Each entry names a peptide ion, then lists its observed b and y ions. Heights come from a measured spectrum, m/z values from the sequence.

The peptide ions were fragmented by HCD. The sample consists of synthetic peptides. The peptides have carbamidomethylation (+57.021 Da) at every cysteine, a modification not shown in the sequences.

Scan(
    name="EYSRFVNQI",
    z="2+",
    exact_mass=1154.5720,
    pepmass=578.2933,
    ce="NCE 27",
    ms2={132.102: (26, "y1+"), 260.160: (21, "y2+"), 293.113: (11, "b2+"), 374.203: (18, "y3+"), 448.717: (6, "b7++"), 512.746: (21, "b8++"), 536.246: (16, "b4+"), 683.315: (17, "b5+"), 776.441: (9, "y6+"), 782.383: (78, "b6+"), 863.473: (48, "y7+"), 896.426: (100, "b7+"), 1024.485: (50, "b8+"), 1026.537: (6, "y8+")}
)

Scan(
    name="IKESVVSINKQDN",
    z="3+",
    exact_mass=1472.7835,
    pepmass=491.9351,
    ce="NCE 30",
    ms2={133.061: (28, "y1+"), 242.186: (7, "b2+"), 248.088: (5, "y2+"), 279.168: (2, "b5++"), 328.703: (3, "b6++"), 366.188: (7, "y6++"), 372.219: (7, "b7++"), 376.146: (11, "y3+"), 409.704: (3, "y7++"), 458.261: (4, "b4+"), 504.241: (23, "y4+"), 557.329: (52, "b5+"), 618.284: (100, "y5+"), 656.398: (14, "b6+"), 671.372: (4, "b12++"), 680.857: (9, "y12++"), 731.368: (24, "y6+"), 743.430: (28, "b7+"), 818.400: (48, "y7+"), 917.469: (4, "y8+")}
)

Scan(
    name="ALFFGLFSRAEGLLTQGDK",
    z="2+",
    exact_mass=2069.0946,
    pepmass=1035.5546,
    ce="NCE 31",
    ms2={147.113: (29, "y1+"), 185.128: (18, "b2+"), 262.140: (25, "y2+"), 319.161: (71, "y3+"), 332.197: (39, "b3+"), 447.220: (46, "y4+"), 536.287: (21, "b5+"), 548.267: (100, "y5+"), 648.840: (7, "b12++"), 649.371: (7, "b6+"), 661.352: (43, "y6+"), 705.382: (7, "b13++"), 796.439: (21, "b7+"), 831.457: (36, "y8+"), 869.960: (25, "y16++"), 943.494: (57, "y17++"), 960.500: (14, "y9+"), 1031.537: (14, "y10+"), 1039.572: (14, "b9+"), 1110.609: (7, "b10+"), 1239.652: (43, "b11+"), 1274.670: (14, "y12+"), 1296.674: (7, "b12+"), 1409.758: (32, "b13+"), 1421.738: (14, "y13+"), 1522.842: (39, "b14+"), 1591.844: (14, "y15+"), 1623.889: (14, "b15+"), 1751.948: (7, "b16+")}
)

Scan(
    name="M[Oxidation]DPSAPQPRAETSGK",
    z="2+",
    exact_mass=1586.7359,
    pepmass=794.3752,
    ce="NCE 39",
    ms2={147.113: (13, "y1+"), 204.134: (14, "y2+"), 263.070: (36, "b2+"), 291.166: (11, "y3+"), 360.122: (11, "b3+"), 392.214: (7, "y4+"), 447.154: (3, "b4+"), 535.783: (18, "y10++"), 571.302: (9, "y11++"), 592.294: (4, "y6+"), 663.344: (20, "y13++"), 748.395: (4, "y7+"), 845.448: (32, "y8+"), 973.506: (6, "y9+"), 1070.559: (100, "y10+"), 1141.596: (24, "y11+"), 1228.628: (23, "y12+"), 1325.681: (36, "y13+")}
)

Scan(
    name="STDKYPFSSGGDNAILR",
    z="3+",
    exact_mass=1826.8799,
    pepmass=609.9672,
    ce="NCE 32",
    ms2={175.119: (42, "y1+"), 189.087: (19, "b2+"), 288.203: (35, "y2+"), 304.114: (4, "b3+"), 346.666: (17, "b6++"), 401.287: (38, "y3+"), 408.222: (3, "y8++"), 432.209: (20, "b4+"), 451.738: (3, "y9++"), 472.324: (35, "y4+"), 586.367: (66, "y5+"), 595.272: (75, "b5+"), 617.315: (10, "y12++"), 692.325: (23, "b6+"), 701.394: (34, "y6+"), 714.307: (4, "b14++"), 758.416: (59, "y7+"), 815.437: (100, "y8+"), 820.407: (7, "y15++"), 839.393: (26, "b7+"), 902.469: (62, "y9+"), 926.425: (12, "b8+"), 989.501: (66, "y10+"), 1136.569: (8, "y11+"), 1233.622: (19, "y12+")}
)

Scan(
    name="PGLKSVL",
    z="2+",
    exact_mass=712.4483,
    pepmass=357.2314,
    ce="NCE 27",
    ms2={132.102: (100, "y1+"), 155.081: (32, "b2+"), 231.170: (12, "y2+"), 242.150: (7, "b5++"), 268.166: (33, "b3+"), 291.684: (45, "b6++"), 318.202: (2, "y3+"), 396.261: (36, "b4+"), 446.297: (24, "y4+"), 483.293: (28, "b5+"), 559.381: (21, "y5+"), 582.361: (43, "b6+"), 616.403: (99, "y6+")}
)

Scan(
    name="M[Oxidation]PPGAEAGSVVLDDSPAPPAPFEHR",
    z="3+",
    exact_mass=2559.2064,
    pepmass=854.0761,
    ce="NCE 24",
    ms2={175.119: (3, "y1+"), 245.095: (12, "b2+"), 312.178: (6, "y2+"), 470.207: (3, "b5+"), 475.746: (100, "y8++"), 559.791: (22, "y10++"), 603.307: (19, "y11++"), 660.820: (6, "y12++"), 685.342: (12, "y5+"), 774.876: (6, "y14++"), 824.410: (3, "y15++"), 853.432: (12, "y7+"), 913.408: (9, "b10+"), 945.971: (9, "y18++"), 950.484: (44, "y8+"), 981.489: (6, "y19++"), 1012.477: (12, "b11+"), 1021.521: (6, "y9+"), 1046.011: (9, "y20++"), 1081.529: (6, "y21++"), 1110.040: (9, "y22++"), 1118.574: (22, "y10+"), 1125.561: (3, "b12+"), 1158.566: (69, "y23++"), 1205.606: (6, "y11+"), 1207.093: (9, "y24++"), 1320.633: (3, "y12+"), 1355.615: (6, "b14+"), 1442.647: (6, "b15+"), 1610.737: (6, "b17+")}
)